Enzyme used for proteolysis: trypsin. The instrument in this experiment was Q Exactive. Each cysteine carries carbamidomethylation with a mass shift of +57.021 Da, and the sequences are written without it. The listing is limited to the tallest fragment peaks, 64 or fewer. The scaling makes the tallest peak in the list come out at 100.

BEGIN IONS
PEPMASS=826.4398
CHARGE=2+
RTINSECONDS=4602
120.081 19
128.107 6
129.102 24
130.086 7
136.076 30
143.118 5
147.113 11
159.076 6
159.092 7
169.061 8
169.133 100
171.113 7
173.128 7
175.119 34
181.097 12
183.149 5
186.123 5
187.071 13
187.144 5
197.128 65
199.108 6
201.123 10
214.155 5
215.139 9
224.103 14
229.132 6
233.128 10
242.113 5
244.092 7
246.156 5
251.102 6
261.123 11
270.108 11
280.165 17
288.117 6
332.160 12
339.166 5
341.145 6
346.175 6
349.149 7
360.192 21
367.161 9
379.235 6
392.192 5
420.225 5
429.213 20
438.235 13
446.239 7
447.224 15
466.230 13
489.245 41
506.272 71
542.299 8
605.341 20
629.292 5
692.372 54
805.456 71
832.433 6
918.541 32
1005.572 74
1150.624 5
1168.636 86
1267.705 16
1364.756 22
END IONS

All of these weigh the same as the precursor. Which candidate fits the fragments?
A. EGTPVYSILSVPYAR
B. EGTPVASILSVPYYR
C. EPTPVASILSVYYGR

EGTPVYSILSVPYAR, candidate A.

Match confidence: 99%
Identified fragments:
- imm Y, 136.076
- a2, 159.076
- b2-H2O, 169.061
- internal PV-CO, 169.133
- internal TP-CO, 171.113
- internal SI-CO, 173.128
- y1, 175.119
- internal TP-H2O, 181.097
- b2, 187.071
- internal PV, 197.128
- internal TP, 199.108
- internal SI, 201.123
- y2-NH3, 229.132
- internal PY-CO, 233.128
- y2, 246.156
- internal YS, 251.102
- internal PY, 261.123
- b3-H2O, 270.108
- b3, 288.117
- internal PYA, 332.160
- internal PVY, 360.192
- b4-H2O, 367.161
- y3-NH3, 392.192
- internal PVYS, 447.224
- b5-H2O, 466.230
- y4-NH3, 489.245
- y4, 506.272
- y5, 605.341
- b6-H2O, 629.292
- y6, 692.372
- y7, 805.456
- y8, 918.541
- y9, 1005.572
- y10-H2O, 1150.624
- y10, 1168.636
- y11, 1267.705
- y12, 1364.756